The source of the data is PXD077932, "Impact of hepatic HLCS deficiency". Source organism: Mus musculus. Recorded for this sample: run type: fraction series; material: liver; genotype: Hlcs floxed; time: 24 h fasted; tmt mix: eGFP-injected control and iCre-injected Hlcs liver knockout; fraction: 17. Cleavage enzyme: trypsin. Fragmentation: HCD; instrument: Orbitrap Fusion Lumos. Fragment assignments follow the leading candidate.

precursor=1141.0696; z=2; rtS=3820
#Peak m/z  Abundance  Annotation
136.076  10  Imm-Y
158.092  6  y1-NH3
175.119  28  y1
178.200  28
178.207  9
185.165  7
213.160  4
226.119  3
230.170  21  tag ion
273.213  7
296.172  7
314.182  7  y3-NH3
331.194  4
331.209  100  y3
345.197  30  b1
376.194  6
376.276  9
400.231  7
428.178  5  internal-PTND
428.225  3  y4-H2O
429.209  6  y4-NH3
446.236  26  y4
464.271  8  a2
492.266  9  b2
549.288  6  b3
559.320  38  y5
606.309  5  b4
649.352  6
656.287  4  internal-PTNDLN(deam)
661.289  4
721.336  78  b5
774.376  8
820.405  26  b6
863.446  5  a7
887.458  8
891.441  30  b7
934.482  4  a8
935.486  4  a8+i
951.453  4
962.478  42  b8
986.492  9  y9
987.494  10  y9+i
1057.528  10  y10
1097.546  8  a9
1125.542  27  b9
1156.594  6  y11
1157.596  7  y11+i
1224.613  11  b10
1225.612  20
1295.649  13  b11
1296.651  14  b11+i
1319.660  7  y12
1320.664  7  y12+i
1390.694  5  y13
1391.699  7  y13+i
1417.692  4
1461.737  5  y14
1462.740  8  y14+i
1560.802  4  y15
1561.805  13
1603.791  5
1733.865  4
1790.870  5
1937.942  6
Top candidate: (tmt)-DFGGDVAAYVAPTNDLN(deam)GVR
Confidence in the match: 99%
Next best: n/a
Molecular formula: C97[13C]4H154N25[15N]O34 | Theoretical neutral mass: 2280.1225 Da | Error: +0.9 ppm | Matched intensity: 79% | Backbone bonds with an ion: 15 of 19 | Protein match: Clustered mitochondria protein homolog (Cluh, Q5SW19) | Taxon: Mus musculus | Neutral mass: 2280.125 Da | Stretches of unproven order: P12-D15, G18-V19